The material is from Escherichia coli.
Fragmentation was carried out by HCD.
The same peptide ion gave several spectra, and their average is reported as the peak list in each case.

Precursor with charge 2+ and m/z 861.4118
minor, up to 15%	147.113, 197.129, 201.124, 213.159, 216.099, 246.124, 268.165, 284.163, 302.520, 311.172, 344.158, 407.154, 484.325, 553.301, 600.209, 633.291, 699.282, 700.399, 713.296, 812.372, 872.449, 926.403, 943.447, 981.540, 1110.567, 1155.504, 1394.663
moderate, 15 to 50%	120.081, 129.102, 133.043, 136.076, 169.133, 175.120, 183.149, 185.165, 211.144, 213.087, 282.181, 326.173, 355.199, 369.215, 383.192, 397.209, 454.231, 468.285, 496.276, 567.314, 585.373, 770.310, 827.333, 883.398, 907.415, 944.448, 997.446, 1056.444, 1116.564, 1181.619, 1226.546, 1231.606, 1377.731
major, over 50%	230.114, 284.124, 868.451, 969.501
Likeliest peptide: LPDAVAVSMEDHINPN, 99%
Modified residues: none
Elemental formula: C73H116N20O26S
Monoisotopic mass: 1720.8090 Da
Explained intensity: 38%
Residues whose order the peaks leave open: L1-P2, S8-H12, P15-N16
What each peak is:
mz,ion
230.114,y2
344.158,y3
1056.444,y9
1155.504,y10
1226.546,y11
211.144,b2
326.173,b3
397.209,b4
496.276,b5
567.314,b6
633.291,b12²⁺
213.087,y2-NH3
183.149,a2
369.215,a4
468.285,a5
284.124,PDA internal
383.192,PDAV internal
454.231,PDAVA internal
553.301,PDAVAV internal